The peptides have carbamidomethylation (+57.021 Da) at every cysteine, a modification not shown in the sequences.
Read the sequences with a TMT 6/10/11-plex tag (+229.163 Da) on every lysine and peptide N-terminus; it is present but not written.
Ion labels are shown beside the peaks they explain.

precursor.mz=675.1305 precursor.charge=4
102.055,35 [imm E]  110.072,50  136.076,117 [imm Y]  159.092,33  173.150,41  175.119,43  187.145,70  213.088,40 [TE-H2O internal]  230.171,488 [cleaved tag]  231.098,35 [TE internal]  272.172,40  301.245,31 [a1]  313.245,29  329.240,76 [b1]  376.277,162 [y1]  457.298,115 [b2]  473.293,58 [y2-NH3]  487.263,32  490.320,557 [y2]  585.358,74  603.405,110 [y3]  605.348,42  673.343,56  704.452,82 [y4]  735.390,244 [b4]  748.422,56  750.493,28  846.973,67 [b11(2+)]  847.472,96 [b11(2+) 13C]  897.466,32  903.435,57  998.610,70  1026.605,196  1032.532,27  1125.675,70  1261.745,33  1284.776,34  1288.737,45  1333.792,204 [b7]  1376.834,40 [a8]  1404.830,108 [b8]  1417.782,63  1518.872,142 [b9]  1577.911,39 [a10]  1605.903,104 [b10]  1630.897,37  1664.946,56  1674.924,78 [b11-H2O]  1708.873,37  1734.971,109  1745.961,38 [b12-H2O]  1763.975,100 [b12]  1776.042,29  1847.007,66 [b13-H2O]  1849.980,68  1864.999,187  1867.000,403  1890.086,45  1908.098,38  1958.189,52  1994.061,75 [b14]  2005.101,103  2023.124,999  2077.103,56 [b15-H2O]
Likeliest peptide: VQYDLQKANSSATETINK
Confidence: 99%
Chemical formula: C109[13C]12H200N27[15N]3O38
Explained intensity: 50%
Protein match: Desmoplakin (DSP, P15924)
Residues: 1510-1527
Organism: Homo sapiens
Precursor neutral mass: 2696.493 Da
Order not fixed by the main ion series: Y3-D4, L5-K7, T13-E14

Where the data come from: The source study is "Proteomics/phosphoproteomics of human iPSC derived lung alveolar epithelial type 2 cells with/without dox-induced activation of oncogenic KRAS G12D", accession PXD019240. The sample under study is from Homo sapiens. Experimental condition: strain: iPSC line with NKX2-1 GFP and SFTPC tdTomato reporters; material: iPSC-derived alveolar epithelial type 2 cells; genotype: doxycycline-inducible KRAS G12D in AAVS1; extract: whole proteome; tmt mix: doxycycline vs vehicle. Protease for the digest: trypsin. Note that the instrument was Q Exactive HF-X. Multiply charged fragments may be listed at their singly charged m/z, since the data were charge-deconvoluted.